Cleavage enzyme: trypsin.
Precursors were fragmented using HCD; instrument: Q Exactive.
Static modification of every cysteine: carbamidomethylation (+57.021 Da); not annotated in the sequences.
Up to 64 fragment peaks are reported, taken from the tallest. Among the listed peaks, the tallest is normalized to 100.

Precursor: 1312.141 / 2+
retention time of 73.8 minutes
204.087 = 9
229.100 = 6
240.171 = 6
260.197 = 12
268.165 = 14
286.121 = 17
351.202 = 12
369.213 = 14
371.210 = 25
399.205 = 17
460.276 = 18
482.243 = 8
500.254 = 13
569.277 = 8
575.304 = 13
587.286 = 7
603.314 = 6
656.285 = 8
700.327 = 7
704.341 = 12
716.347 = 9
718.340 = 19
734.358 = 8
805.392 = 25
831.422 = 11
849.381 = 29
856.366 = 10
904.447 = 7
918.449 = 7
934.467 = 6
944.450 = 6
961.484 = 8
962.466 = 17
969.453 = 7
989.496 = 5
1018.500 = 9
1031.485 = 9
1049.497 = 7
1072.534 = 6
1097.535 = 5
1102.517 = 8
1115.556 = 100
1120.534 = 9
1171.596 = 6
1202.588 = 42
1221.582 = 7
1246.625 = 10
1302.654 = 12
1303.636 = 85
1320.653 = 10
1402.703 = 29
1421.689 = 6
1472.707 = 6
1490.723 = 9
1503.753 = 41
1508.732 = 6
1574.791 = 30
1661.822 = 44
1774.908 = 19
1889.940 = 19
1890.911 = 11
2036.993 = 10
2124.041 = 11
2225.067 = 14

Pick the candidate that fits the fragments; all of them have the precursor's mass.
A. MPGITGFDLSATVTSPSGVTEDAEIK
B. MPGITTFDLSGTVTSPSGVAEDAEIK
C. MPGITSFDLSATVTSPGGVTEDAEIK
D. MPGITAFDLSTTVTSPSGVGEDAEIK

MPGITSFDLSATVTSPGGVTEDAEIK, labeled C. b and y ions matched in the spectrum: 14 for A, 22 for B, 35 for C and 11 for D.

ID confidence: 0.99
Annotation: y2 = 260.197, y4 = 460.276, y5 = 575.304, y6 = 704.341, y7 = 805.392, y9 = 961.484, y10 = 1018.500, y11 = 1115.556, y12 = 1202.588, y13 = 1303.636, y14 = 1402.703, y15 = 1503.753, y16 = 1574.791, y17 = 1661.822, y17(2+) = 831.422, y18 = 1774.908, y19 = 1889.940, y20 = 2036.993, y21 = 2124.041, y22 = 2225.067, y25(2+) = 1246.625, b2 = 229.100, b3 = 286.121, b4 = 399.205, b5 = 500.254, b6 = 587.286, b7 = 734.358, b8 = 849.381, b9 = 962.466, b10 = 1049.497, b11 = 1120.534, b12 = 1221.582, b13 = 1320.653, b14 = 1421.689, b15 = 1508.732, y11-H2O = 1097.535, b5-H2O = 482.243, b6-H2O = 569.277, b7-H2O = 716.347, b9-H2O = 944.450, b10-H2O = 1031.485, b11-H2O = 1102.517, b15-H2O = 1490.723, a4 = 371.210, a9 = 934.467, int PGI = 268.165, int PGIT = 369.213, int PGITSF = 603.314